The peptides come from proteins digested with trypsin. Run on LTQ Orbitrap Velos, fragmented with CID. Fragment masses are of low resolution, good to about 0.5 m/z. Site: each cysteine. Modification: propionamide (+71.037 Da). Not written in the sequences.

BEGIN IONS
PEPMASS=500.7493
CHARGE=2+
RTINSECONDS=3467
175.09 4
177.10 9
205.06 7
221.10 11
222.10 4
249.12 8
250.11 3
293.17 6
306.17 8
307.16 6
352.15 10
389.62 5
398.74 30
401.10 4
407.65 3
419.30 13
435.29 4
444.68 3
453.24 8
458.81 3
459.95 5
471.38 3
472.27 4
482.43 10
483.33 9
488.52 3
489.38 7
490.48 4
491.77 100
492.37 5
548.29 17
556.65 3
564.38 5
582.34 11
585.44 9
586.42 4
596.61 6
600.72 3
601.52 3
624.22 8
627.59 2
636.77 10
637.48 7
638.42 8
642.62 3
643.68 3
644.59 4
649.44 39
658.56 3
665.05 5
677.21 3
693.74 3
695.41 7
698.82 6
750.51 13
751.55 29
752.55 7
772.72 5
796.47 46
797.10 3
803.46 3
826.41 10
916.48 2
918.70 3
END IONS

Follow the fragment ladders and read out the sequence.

From precursor m/z 500.7493 and charge 2+, the neutral mass comes to 999.484 Da.

Stepping through the y ions from the C-terminus, beginning from water plus a proton (19.018):
y1 175.09: +156.07 = R
y2 306.17: +131.08 = M
y3 419.30: +113.13 = L/I
y4 548.29: +128.99 = E
y5 649.44: +101.15 = T
y6 796.47: +147.03 = F
Between the last y ion and the whole peptide (MH+): 204.02 = a gap, perhaps F + G, or G + M(+15.99)

b series, read from the N-terminus, beginning at a proton (1.007):
b2 205.06: +204.05 = a gap, perhaps F + G, or G + M(+15.99)
b3 352.15: +147.09 = F
b4 453.24: +101.09 = T
b5 582.34: +129.10 = E
b6 695.41: +113.07 = L/I
b7 826.41: +131.00 = M
Step from the final b ion to the whole peptide (MH+ - H2O): 156.07 = R

Sequence with mass gaps: [204.05]FTELMR. Mass does not tell L from I, so L stands for either.

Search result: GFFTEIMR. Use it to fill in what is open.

The gap of 204.05 is GF, calculated 204.090.
Total: 999.485 Da calculated, 999.484 Da from the precursor.

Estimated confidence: very strong
Assigned peaks:
| m/z | ion |
|---|---|
| 175.09 | y_1 +R |
| 306.17 | y_2 +M |
| 419.30 | y_3 +I |
| 548.29 | y_4 +E |
| 649.44 | y_5 +T |
| 796.47 | y_6 +F |
| 398.74 | y_6++ |
| 472.27 | y_7++ +F |
| 205.06 | b_2 +GF |
| 352.15 | b_3 +F |
| 453.24 | b_4 +T |
| 582.34 | b_5 +E |
| 695.41 | b_6 +I |
| 826.41 | b_7 +M |
| 435.29 | b_4-H2O |
| 177.10 | a_2 |
| 491.77 | precursor-H2O++ |